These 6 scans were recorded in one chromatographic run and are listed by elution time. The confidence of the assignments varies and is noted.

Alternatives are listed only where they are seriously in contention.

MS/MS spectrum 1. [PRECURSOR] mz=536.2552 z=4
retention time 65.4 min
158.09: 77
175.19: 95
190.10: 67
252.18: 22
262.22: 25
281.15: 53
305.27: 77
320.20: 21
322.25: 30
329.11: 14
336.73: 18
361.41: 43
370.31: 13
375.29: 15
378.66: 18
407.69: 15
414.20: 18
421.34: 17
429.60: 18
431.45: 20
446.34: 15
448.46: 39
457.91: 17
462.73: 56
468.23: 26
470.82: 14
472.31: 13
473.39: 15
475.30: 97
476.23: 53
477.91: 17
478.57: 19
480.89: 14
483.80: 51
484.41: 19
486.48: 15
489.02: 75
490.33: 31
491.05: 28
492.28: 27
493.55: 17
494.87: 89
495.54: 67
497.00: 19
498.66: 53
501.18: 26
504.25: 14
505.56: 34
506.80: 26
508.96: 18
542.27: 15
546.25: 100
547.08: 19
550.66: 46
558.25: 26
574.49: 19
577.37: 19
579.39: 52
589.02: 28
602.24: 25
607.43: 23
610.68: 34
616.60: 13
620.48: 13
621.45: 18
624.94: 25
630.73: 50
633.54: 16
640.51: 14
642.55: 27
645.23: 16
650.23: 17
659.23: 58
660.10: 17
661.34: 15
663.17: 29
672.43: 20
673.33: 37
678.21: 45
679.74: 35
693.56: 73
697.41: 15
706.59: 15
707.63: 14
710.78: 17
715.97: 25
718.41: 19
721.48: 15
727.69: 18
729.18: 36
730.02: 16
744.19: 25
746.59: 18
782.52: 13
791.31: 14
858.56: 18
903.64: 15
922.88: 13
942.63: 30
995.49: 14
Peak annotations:
- 175.19: y1
- 361.41: y3
- 475.30: y4
- 546.25: y5
- 903.64: y8
- 642.55: y11(2+)
- 579.39: y14(3+)
- 630.73: y16(3+)
- 673.33: b6
- 620.48: b10(2+)
- 495.54: b12(3+)
- 547.08: y5 13C
Possible peptides:
* HN(deam)GPEHWHKDFPIANGER	fair, 70%
* HNGPEHWHKDFPIANGER selected as M+1	speculative, 10%
* HNGPEHWHKDFPIAN(deam)GER	speculative, 10%
Either deamidation, or the instrument picked a heavier isotope.
From protein: Carbonic anhydrase 2 (CA2, P00921) | Position in protein: 10-27 | Taxon: Bos taurus

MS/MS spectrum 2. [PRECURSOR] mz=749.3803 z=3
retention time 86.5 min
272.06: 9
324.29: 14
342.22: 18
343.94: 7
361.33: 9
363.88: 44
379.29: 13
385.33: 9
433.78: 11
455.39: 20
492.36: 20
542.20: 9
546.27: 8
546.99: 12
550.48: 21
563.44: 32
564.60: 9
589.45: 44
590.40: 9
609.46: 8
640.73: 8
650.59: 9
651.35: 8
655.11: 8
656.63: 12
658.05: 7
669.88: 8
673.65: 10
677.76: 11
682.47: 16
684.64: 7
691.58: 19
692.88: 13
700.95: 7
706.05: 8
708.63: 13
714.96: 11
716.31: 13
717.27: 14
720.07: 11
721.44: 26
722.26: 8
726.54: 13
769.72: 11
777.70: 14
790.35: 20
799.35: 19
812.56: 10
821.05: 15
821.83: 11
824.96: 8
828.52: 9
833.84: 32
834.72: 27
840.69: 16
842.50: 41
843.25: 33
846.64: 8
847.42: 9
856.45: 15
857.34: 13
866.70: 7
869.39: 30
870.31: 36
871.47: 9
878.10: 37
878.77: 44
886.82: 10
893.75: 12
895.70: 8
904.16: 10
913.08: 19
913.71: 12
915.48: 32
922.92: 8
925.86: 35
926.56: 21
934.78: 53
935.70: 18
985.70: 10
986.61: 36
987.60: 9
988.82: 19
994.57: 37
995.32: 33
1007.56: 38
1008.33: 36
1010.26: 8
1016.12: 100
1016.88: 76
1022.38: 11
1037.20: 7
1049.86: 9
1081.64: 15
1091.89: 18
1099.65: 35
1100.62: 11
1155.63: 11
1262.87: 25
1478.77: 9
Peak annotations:
- 272.06: y2
- 385.33: y3
- 589.45: y5
- 726.54: y6
- 363.88: y6(2+)
- 720.07: y12(2+)
- 799.35: y14(2+)
- 842.50: y15(2+)
- 878.10: y16(2+)
- 934.78: y17(2+)
- 1016.12: y18(2+)
- 379.29: b3
- 492.36: b4
- 563.44: b5
- 650.59: b6
- 721.44: b7
- 1155.63: b11
- 682.47: b13(2+)
- 866.70: y7-NH3
- 361.33: b7(2+) or b3-H2O
- 455.39: b9(2+) or b13(3+)
- 546.27: b5-NH3 or y9(2+)
- 564.60: b5 13C
- 590.40: y5 13C
- 722.26: b7 13C
Possible peptides:
* SKYLASASTMDHAR(cit)HGFLPR	good, 85%
Elemental formula: C98H152N30O29S | Theoretical neutral mass: 2245.1062 Da | Cleavages seen: 13 of 19 | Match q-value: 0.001 | From protein: Myelin basic protein (MBP, P02687) | Position in protein: 10-29 | Taxon: Bos taurus

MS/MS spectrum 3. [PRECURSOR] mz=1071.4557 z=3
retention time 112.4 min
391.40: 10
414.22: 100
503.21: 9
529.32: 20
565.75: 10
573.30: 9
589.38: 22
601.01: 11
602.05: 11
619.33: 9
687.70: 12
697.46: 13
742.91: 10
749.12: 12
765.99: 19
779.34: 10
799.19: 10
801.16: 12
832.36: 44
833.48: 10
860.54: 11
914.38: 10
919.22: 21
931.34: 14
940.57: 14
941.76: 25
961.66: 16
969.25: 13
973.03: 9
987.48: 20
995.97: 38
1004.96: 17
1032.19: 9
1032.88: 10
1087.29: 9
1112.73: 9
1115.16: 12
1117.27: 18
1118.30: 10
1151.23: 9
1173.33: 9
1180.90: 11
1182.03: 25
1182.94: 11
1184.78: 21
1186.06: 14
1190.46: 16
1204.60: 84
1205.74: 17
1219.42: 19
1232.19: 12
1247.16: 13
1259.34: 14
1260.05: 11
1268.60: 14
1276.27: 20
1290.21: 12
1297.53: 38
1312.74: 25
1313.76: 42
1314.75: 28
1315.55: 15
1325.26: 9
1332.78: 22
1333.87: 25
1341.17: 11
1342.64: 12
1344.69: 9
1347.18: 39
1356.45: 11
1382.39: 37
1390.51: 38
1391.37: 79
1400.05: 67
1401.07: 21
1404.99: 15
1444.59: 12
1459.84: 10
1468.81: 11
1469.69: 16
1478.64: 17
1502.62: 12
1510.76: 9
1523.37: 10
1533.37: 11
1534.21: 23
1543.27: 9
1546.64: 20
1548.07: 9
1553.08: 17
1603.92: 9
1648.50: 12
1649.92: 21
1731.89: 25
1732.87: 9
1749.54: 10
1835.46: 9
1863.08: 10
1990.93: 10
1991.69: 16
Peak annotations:
- 414.22: y4
- 529.32: y5
- 832.36: y8
- 1204.60: y11
- 1232.19: y22(2+)
- 1297.53: y23(2+)
- 1347.18: y24(2+)
- 1404.99: y25(2+)
- 619.33: b5
- 1502.62: b13
- 940.57: b16(2+)
- 1004.96: b17(2+)
- 1219.42: b21(2+)
- 1342.64: b23(2+)
- 1400.05: b24(2+)
- 503.21: b4-NH3
- 995.97: b17-H2O(2+)
- 1391.37: b24-H2O(2+)
- 1205.74: y11 13C
Possible peptides:
* QEFDVMEDHAQGDYTLQ(deam)DQEGDMDPGLK	tentative, 55%
* QEFDVMEDHAQ(deam)GDYTLQDQEGDMDPGLK	speculative, 25%
These differ only in where the modification sits.

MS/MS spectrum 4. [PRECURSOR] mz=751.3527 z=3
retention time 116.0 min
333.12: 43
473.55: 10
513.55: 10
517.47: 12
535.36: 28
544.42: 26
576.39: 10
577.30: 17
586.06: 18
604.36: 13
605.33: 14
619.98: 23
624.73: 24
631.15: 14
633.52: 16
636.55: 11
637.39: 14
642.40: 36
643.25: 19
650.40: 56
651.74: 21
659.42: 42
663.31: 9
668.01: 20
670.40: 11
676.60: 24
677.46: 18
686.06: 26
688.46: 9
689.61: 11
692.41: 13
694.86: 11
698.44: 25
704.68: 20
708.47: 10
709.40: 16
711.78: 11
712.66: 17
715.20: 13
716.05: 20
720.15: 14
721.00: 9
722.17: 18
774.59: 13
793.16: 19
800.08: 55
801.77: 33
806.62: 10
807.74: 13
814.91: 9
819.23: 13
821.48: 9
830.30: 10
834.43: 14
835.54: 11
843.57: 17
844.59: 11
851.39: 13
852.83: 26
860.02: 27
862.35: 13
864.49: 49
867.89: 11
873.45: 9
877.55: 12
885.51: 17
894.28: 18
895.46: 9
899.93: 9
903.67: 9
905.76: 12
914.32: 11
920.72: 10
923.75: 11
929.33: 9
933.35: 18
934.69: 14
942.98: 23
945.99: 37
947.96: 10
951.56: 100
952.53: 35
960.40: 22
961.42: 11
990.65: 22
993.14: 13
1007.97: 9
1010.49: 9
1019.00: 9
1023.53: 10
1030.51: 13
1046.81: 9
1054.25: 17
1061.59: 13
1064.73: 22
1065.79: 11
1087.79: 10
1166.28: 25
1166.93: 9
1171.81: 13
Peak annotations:
- 333.12: y2
- 535.36: y4
- 650.40: y5
- 864.49: y7
- 951.56: y8
- 709.40: b6
- 851.39: b8
- 513.55: b10(2+)
- 801.77: b15(2+)
- 834.43: b8-NH3
- 642.40: b12-H2O(2+)
- 692.41: b6-NH3 or y12-H2O(2+)
- 952.53: y8 13C
Possible peptides:
* QSN(deam)SKYAASSYLSLTDSDWK	good, 90%
* Q(deam)SNSKYAASSYLSLTDSDWK	speculative, 5%
These differ only in where the modification sits.
Elemental formula: C98H146N24O37 | Theoretical neutral mass: 2251.0281 Da | Cleavages seen: 8 of 19

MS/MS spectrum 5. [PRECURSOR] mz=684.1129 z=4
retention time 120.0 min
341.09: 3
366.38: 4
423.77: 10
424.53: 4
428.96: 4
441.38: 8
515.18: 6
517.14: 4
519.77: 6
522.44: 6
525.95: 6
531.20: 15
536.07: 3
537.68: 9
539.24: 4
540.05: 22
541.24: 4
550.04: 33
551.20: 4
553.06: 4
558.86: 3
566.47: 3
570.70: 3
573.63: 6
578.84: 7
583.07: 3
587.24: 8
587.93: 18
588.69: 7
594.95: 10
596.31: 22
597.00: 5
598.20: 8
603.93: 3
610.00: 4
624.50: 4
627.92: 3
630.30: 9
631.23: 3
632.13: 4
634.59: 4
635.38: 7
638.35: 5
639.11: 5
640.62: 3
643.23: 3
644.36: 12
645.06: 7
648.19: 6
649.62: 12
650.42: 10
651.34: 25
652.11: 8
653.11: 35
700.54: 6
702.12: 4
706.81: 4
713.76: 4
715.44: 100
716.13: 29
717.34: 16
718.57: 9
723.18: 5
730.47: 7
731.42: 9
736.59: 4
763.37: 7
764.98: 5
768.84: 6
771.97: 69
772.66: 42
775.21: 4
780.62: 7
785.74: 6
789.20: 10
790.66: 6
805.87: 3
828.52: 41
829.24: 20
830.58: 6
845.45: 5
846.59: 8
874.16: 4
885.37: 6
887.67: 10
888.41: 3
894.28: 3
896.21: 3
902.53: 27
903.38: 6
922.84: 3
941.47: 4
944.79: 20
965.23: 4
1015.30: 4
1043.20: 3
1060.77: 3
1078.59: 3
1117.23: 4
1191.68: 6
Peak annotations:
- 731.42: y7
- 846.59: y8
- 423.77: y8(2+)
- 594.95: y11(2+)
- 651.34: y12(2+)
- 715.44: y14(2+)
- 771.97: y15(2+)
- 828.52: y16(2+)
- 1078.59: b10
- 540.05: b10(2+)
- 1191.68: b11
- 596.31: b11(2+)
- 653.11: b12(2+)
- 944.79: b18(2+)
Possible peptides:
* GHLDNISNNLLIGAINVEN(deam)GKANSVR	good, 90%
Elemental formula: C115H193N37O40 | Theoretical neutral mass: 2732.4206 Da | Cleavages seen: 7 of 25 | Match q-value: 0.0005 | From protein: Aconitate hydratase, mitochondrial (ACO2, P20004) | Position in protein: 608-633 | Taxon: Bos taurus

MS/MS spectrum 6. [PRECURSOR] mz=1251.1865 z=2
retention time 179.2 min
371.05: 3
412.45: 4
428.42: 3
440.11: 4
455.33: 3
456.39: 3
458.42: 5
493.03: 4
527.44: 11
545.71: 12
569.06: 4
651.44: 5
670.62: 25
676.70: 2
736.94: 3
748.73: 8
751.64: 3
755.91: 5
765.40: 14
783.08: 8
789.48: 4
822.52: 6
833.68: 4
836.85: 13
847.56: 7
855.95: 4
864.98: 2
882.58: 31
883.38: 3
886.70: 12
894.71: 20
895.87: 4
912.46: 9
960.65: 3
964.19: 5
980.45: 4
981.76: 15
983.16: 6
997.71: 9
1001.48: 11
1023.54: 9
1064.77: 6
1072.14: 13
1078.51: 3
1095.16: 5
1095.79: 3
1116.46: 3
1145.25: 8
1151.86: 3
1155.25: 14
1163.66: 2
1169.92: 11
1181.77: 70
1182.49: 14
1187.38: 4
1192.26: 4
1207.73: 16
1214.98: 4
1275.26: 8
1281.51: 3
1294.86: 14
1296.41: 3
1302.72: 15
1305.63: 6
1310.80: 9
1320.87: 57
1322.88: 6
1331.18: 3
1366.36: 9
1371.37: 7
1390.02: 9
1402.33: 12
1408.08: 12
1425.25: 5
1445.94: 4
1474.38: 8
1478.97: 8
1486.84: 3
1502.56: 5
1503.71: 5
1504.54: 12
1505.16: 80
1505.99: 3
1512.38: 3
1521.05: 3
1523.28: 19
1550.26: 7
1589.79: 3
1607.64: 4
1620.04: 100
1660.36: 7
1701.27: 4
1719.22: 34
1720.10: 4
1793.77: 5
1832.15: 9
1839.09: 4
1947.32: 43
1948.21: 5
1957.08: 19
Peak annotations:
- 458.42: y4
- 545.71: y5
- 894.71: y8
- 981.76: y9
- 1181.77: y11
- 1294.86: y12
- 1505.16: y14
- 1620.04: y15
- 1719.22: y16
- 1832.15: y17
- 1947.32: y18
- 456.39: b5
- 670.62: b7
- 882.58: b9
- 997.71: b10
- 1207.73: b12
- 1320.87: b13
- 1521.05: b15
- 1957.08: b19
- 1701.27: y16-H2O
- 428.42: a5
- 527.44: a6 or y5-H2O
- 1390.02: b14-H2O or y13-H2O
- 1408.08: y13 or b14
- 883.38: b9 13C
- 895.87: y8 13C
- 1505.99: y14 13C
- 1720.10: y16 13C
- 1948.21: y18 13C
Possible peptides:
* N(deam)GVAIVDIVDPLISLSGEYSIIGR	good, 95%
Elemental formula: C112H185N27O37 | Theoretical neutral mass: 2500.3425 Da | Cleavages seen: 12 of 23 | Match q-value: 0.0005

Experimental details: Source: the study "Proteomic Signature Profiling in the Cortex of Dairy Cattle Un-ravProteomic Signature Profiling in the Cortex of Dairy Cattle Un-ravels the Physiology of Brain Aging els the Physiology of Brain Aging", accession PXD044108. The sample was taken from Bos taurus. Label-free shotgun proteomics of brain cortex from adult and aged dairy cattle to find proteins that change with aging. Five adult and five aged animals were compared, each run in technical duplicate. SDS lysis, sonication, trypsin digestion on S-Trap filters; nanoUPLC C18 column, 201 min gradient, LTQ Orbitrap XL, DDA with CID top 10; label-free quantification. Recorded for this sample: material: brain cortex; health: healthy; treatment: adult (7-12 years). Protein digestion was performed with trypsin. The technique used to fragment the peptides was CID. Fragment m/z values are accurate only to about 0.5.